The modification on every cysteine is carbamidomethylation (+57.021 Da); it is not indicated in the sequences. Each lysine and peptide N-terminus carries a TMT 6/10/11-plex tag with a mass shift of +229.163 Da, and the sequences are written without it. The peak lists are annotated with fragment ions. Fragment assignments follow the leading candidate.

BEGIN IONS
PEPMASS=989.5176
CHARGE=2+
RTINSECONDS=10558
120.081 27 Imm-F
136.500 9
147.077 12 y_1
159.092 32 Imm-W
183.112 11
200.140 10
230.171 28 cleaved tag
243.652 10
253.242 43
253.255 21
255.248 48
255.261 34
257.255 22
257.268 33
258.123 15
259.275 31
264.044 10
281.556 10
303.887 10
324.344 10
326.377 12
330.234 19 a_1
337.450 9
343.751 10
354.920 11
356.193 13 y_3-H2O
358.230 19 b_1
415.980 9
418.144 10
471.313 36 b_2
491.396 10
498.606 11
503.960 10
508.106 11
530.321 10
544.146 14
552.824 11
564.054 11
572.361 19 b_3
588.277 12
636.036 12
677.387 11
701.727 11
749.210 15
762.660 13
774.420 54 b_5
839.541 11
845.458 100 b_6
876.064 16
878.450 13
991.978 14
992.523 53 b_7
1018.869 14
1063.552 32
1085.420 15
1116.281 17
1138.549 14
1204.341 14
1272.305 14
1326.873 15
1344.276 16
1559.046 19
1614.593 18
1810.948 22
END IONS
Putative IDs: {"QITSDAFALGNAWQVQ": "99%"}
Molecular formula: C86[13C]4H137N22[15N]O27
Matched intensity: 34%
Backbone bonds with an ion: 7 of 15
Measured neutral mass: 1977.021 Da
Stretches of unproven order: S4-D5, A8-V15

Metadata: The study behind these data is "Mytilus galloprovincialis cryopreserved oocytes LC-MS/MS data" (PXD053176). The sample analysed here came from Mytilus galloprovincialis. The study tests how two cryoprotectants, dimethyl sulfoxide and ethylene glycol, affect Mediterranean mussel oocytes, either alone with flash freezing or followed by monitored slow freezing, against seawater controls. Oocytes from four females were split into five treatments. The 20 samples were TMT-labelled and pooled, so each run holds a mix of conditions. Experimental condition: material: oocytes; multiplexed conditions: seawater control, DMSO 1.5 M, ethylene glycol 1.5 M, each cryoprotectant with flash freezing or monitored slow freezing; fraction: 6. The digest was prepared with trypsin. Instrument of acquisition: LTQ Orbitrap Elite.